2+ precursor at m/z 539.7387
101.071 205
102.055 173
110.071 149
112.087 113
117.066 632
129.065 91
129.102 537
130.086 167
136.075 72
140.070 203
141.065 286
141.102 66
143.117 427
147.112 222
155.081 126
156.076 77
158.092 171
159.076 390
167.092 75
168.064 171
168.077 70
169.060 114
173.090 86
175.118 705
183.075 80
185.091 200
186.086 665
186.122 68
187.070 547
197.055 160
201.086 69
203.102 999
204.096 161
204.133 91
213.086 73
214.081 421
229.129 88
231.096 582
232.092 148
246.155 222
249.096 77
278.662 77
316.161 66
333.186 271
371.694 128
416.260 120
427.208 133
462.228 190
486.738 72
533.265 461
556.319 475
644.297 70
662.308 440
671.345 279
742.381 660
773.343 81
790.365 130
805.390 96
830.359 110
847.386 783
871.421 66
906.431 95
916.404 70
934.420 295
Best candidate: (cam)-SSGQEAESAR
Reliability: fairly high
Other contenders: none close
Mods: carbamidomethylation on the N-terminus; Chemical formula: C40H67N15O20; Calculated monoisotopic mass: 1077.4687 Da; Error: -5.4 ppm; Intensity explained: 40%; Order not shown by the fragments: none
Peak identities:
101.071 205 Q immonium
102.055 173 E immonium
110.071 149 ?
112.087 113 R-NH3 immonium
117.066 632 a1
129.065 91 ?
129.102 537 ?
130.086 167 ?
136.075 72 ?
140.070 203 ?
141.065 286 ?
141.102 66 ?
143.117 427 ?
147.112 222 ?
155.081 126 ?
156.076 77 ?
158.092 171 y1-NH3
159.076 390 ?
167.092 75 ?
168.064 171 ?
168.077 70 ?
169.060 114 ?
173.090 86 ?
175.118 705 y1
183.075 80 ?
185.091 200 ?
186.086 665 ?
186.122 68 ?
187.070 547 ?
197.055 160 ?
201.086 69 ?
203.102 999 ?
204.096 161 a2
204.133 91 ?
213.086 73 ?
214.081 421 b2-H2O
229.129 88 y2-NH3
231.096 582 ?
232.092 148 b2
246.155 222 y2
249.096 77 ?
278.662 77 ?
316.161 66 y3-NH3
333.186 271 y3
371.694 128 ?
416.260 120 ?
427.208 133 ?
462.228 190 y4
486.738 72 ?
533.265 461 y5
556.319 475 ?
644.297 70 y6-H2O
662.308 440 y6
671.345 279 ?
742.381 660 ?
773.343 81 y7-NH3
790.365 130 y7
805.390 96 ?
830.359 110 y8-NH3
847.386 783 y8
871.421 66 ?
906.431 95 ?
916.404 70 y9-H2O
934.420 295 y9

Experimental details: enzyme=trypsin. The measurements used Q Exactive HF as the mass spectrometer and HCD for fragmentation.